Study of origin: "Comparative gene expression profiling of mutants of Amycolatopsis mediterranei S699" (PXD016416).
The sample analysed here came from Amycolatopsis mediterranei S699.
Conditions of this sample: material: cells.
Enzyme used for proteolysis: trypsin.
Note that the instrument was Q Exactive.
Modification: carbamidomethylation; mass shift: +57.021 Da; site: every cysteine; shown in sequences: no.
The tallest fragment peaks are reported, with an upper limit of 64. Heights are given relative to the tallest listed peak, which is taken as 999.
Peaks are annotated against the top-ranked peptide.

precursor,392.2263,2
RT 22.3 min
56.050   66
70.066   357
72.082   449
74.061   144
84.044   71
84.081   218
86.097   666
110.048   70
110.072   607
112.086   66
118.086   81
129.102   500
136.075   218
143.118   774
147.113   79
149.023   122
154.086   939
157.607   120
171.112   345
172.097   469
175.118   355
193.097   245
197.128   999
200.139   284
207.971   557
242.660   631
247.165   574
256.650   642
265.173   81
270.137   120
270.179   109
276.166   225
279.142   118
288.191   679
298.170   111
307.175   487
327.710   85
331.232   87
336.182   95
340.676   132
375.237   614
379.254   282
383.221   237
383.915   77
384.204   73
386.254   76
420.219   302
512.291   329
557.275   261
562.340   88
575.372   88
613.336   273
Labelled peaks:
72.082 → imm(V)
74.061 → imm(T)
86.097 → imm(L/I)
110.072 → imm(H)
112.086 → imm(R-NH3)
143.118 → a2
171.112 → b2
175.118 → y1
256.650 → y4²⁺
276.166 → y2
298.170 → y5-H2O²⁺
307.175 → y5²⁺
375.237 → y3
383.221 → precursor-H2O²⁺
512.291 → y4
613.336 → y5
Peptide call: GLTHVTR
P(correct): 99%
Modified residues: none
Chemical formula: C33H58N12O10
Calculated monoisotopic mass: 782.4399 Da
Precursor error: -2.3 ppm
Intensity explained: 40%
Bonds covered: 5 of 6
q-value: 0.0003
Source protein: Short-chain dehydrogenase/reductase SDR (RAM_35405, A0A9R0UC49)
Neutral mass: 782.438 Da
Order not fixed by the main ion series: G1-L2